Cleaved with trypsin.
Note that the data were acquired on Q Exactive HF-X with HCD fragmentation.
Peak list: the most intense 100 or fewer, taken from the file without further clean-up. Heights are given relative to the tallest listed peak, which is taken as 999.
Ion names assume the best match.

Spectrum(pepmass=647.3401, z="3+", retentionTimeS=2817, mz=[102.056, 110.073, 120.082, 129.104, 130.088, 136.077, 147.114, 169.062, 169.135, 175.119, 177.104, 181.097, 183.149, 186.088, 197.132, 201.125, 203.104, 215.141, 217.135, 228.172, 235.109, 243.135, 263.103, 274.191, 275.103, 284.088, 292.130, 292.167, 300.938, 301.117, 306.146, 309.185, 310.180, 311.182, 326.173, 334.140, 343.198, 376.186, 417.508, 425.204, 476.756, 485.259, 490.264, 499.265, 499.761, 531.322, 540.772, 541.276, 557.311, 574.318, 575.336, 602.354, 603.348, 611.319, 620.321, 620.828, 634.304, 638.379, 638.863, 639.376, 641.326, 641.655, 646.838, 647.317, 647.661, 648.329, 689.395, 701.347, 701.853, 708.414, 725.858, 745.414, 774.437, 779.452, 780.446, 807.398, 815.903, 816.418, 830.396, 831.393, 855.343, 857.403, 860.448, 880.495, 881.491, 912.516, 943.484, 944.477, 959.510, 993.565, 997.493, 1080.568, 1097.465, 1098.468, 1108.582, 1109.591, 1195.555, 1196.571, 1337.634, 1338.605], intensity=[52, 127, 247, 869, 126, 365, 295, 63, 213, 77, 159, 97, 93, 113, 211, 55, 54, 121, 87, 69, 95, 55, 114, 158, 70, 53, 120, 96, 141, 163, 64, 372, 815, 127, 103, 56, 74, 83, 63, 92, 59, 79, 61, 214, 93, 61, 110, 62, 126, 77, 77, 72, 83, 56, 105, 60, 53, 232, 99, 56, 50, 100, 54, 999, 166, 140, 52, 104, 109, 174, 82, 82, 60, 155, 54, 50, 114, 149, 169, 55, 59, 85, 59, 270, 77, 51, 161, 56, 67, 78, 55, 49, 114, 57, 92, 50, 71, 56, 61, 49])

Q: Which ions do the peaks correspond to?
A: y1 147.11, y2 310.18, y3 425.20, y5 701.35, y6 830.40, y7 943.48, y8++ 540.77, y9 1195.56, y11 1337.63, y12++ 725.86, b2 228.17, b3 343.20, b4 490.26, b5 603.35, b7 745.41, b8 860.45, b9 997.49, b9++ 499.27, b11++ 620.32, b12++ 701.85, b14++ 815.90, y1-NH3 130.09, y2-H2O 292.17, b3-NH3 326.17, b11-H2O++ 611.32, b14-NH3++ 807.40, precursor-H2O+++ 641.33, precursor-NH3+++ 641.66, internal DFI 376.19, Imm-E 102.06, Imm-H 110.07, Imm-F 120.08, Imm-Y 136.08, y2 isotope 311.18, y8++ isotope 541.28, b11++ isotope 620.83, y6 isotope 831.39

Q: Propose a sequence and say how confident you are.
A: KVDFIAAN(+0.98)HIEYIDYK
Posterior probability: 0.99